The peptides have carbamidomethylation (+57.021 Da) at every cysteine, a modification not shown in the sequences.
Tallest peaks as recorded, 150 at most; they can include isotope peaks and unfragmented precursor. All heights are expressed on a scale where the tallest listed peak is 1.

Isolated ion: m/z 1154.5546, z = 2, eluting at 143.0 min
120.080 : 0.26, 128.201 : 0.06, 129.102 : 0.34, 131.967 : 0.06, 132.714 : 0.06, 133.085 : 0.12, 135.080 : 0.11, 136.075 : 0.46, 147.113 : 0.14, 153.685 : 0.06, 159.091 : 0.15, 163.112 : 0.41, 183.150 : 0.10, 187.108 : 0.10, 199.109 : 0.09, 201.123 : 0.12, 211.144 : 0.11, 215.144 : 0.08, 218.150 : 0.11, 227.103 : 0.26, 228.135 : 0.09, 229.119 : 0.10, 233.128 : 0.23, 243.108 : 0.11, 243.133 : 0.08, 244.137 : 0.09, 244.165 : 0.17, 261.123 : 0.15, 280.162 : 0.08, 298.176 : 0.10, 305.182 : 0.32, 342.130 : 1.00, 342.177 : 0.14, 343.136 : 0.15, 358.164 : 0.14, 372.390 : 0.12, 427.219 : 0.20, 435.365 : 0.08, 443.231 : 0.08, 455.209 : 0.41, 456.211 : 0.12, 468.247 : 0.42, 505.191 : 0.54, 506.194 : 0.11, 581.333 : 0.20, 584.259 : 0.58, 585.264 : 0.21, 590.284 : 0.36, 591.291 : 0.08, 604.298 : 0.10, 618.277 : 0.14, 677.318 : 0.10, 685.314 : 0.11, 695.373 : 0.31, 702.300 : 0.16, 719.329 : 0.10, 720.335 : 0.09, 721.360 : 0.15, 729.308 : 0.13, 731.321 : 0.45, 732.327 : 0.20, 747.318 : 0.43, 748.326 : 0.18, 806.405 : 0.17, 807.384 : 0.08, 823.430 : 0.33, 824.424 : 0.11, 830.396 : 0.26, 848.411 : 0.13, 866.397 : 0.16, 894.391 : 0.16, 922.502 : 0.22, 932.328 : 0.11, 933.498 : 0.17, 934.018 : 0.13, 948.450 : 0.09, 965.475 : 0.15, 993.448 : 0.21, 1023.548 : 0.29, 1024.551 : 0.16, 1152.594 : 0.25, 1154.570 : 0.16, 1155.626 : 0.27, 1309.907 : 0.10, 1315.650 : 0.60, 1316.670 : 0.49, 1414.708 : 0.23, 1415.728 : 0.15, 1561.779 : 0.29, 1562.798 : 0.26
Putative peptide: YPEDLEFVYETVQNIYSAK
Chance of being right: 0.99
Elemental formula: C107H154N22O35
Monoisotopic mass: 2307.0947 Da
Precursor mass error: -0.0 ppm
Matched intensity: 65%
Organism: Homo sapiens
Stretches of unproven order: Y1-P2, E3-D4
Labelled peaks:
120.080: immonium F
129.102: y1-18
136.075: immonium Y
147.113: y1
199.109: int PE-28
201.123: y2-17
218.150: y2
227.103: int PE
228.135: int VQ
229.119: int DL
233.128: a2
243.108: b2-18
243.133: int LE
261.123: b2
305.182: y3
342.130: int PED
342.177: int VQN
343.136: int PED iso1
468.247: y4
505.191: b4
506.194: b4 iso1
581.333: y5
584.259: int PEDLE
585.264: int PEDLE iso1
590.284: a5
591.291: a5 iso1
618.277: b5
695.373: y6
719.329: a6
720.335: a6 iso1
729.308: b6-18
731.321: int PEDLEF
732.327: int PEDLEF iso1
747.318: b6
748.326: b6 iso1
806.405: y7-17
823.430: y7
866.397: a7
894.391: b7
922.502: y8
993.448: b8
1023.548: y9
1024.551: y9 iso1
1152.594: y10
1315.650: y11
1414.708: y12
1561.779: y13

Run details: Species of origin: Homo sapiens. Conditions of this sample: strain: HEK293T; material: cells; genotype: 3x-FLAG-viperin overexpression; treatment: anti-FLAG pull-down; extract: anti-FLAG immunoprecipitation. Peptides were produced with trypsin as the protease. The instrument was Orbitrap Fusion, and the fragmentation method was HCD.